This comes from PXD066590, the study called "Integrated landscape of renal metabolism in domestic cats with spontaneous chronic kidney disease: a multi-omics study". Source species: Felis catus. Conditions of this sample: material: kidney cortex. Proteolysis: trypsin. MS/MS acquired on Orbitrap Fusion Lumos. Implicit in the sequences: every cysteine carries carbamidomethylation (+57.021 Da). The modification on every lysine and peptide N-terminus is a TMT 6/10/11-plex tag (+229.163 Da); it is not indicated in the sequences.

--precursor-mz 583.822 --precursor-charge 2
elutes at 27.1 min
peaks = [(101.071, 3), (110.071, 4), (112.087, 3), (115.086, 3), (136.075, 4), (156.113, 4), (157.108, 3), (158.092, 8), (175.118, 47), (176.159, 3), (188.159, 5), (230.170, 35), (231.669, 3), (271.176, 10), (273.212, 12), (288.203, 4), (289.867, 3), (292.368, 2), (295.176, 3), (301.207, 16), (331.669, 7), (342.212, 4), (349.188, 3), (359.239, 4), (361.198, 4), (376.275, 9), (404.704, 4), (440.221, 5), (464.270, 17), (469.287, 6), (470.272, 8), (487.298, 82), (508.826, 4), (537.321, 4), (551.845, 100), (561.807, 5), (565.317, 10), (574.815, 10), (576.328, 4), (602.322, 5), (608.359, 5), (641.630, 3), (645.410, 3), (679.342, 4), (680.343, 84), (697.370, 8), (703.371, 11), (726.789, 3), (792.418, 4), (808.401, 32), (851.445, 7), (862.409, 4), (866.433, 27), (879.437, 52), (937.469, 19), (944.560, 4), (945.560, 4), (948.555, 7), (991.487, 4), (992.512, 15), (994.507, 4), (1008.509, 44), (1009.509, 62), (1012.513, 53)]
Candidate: AYTDQAIR
Probability correct: 0.99
Runners-up: -
Modified residues: only the fixed ones; Species: Felis catus; Order not shown by the fragments: none
Labelled peaks: {"175.118": "y1", "288.203": "y2", "359.239": "y3", "487.298": "y4", "602.322": "y5", "703.371": "y6", "866.433": "y7", "301.207": "b1", "464.270": "b2", "565.317": "b3", "680.343": "b4", "808.401": "b5", "879.437": "b6", "157.108": "y1-H2O", "158.092": "y1-NH3", "271.176": "y2-NH3", "342.212": "y3-NH3", "469.287": "y4-H2O", "470.272": "y4-NH3", "862.409": "b6-NH3", "273.212": "a1", "537.321": "a3", "851.445": "a6", "574.815": "p-H2O++", "101.071": "imm. Q", "112.087": "imm. R-NH3", "136.075": "imm. Y", "230.170": "intact tag"}